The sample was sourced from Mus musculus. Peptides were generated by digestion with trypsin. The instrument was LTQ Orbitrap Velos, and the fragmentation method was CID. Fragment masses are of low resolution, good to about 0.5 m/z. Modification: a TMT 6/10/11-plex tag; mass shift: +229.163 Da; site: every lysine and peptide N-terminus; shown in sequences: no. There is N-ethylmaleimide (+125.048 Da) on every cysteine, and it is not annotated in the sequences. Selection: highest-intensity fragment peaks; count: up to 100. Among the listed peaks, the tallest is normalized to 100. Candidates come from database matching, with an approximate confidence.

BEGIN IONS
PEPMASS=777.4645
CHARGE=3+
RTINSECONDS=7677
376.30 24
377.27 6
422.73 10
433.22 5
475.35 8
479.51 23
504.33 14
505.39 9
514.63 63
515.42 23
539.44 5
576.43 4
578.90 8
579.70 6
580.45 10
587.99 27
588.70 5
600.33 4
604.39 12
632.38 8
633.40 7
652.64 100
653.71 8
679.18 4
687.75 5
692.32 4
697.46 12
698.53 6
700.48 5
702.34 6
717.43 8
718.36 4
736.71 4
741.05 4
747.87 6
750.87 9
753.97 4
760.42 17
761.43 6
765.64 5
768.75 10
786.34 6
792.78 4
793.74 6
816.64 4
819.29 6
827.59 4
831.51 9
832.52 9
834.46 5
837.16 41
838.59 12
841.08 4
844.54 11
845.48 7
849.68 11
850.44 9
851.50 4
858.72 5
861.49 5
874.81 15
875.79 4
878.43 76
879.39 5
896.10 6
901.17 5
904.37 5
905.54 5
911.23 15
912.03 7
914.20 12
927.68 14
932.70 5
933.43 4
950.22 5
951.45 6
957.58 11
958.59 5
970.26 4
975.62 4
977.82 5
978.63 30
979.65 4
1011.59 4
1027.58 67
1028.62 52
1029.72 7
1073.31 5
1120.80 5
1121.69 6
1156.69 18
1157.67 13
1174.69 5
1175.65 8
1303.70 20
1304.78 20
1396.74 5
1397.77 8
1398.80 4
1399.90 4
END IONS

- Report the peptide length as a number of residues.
  Residue count: 17.

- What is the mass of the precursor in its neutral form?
  Subtract 1.00728 from the m/z and multiply the result by 3: 2329.372 Da.

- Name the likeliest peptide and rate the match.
  TPLGVFLAQFPVAQQQK
Estimated confidence: 99%

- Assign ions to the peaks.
  y1 at 376.30 | y1 isotope at 377.27 | b6++ at 422.73 | b7++ at 479.51 | y2 at 504.33 | b8++ or y7++ at 514.63 | b9++ at 578.90 | b4-H2O at 580.45 | y8++ at 587.99 | y3 at 632.38 | b10++ at 652.64 | b5 at 697.46 | b5 isotope at 698.53 | b12++ at 750.87 | y4 at 760.42 | y4 isotope at 761.43 | y5 at 831.51 | b6 at 844.54 | b6 isotope at 845.48 | b15++ at 914.20 | b7 at 957.58 | b7 isotope at 958.59 | y7 at 1027.58 | b9 at 1156.69 | b9 isotope at 1157.67 | y8 at 1174.69 | b10 at 1303.70 | b10 isotope at 1304.78

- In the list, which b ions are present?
  b5, b6, b7, b9, b10, b12 and b15.

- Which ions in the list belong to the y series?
  y1, y2, y3, y4, y5, y7 and y8.

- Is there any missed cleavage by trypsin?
  Count: 0.

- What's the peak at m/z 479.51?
  It is b7++ at m/z 479.51: the first 7 residues (TPLGVFL), charge 2+.